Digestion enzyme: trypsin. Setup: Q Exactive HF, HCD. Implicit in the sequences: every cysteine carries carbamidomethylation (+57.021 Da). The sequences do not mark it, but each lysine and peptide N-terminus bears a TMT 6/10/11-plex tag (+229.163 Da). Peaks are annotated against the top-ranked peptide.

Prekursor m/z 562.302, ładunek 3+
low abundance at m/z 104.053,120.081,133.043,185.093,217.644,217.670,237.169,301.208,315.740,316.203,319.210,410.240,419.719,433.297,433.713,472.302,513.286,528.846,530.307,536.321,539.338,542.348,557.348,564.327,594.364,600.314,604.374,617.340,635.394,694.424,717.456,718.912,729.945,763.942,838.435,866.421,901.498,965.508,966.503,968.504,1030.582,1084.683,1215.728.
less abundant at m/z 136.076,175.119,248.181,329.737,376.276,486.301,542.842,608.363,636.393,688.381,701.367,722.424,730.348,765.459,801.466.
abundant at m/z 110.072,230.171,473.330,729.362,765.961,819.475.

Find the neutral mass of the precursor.
1683.884 Da, the result of (m/z minus 1.00728) times 3.

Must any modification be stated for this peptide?
None.

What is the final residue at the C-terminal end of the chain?
R, that is, arginine.

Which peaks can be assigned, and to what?
175.119,y1
536.321,y4
635.394,y5
722.424,y6
819.475,y7
410.240,y7^2+
513.286,b3
600.314,b4
729.362,b5
866.421,b6
433.713,b6^2+
801.466,y7-H2O
701.367,a5
110.072,immonium H
120.081,immonium F
230.171,whole tag

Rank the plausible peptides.
1. GPESEHPSVTLFR: 99%

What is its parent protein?
Aminoacylase-1A (Acy1a, Q6AYS7), residues 5 to 17; it is shared, with other genes numbering 2.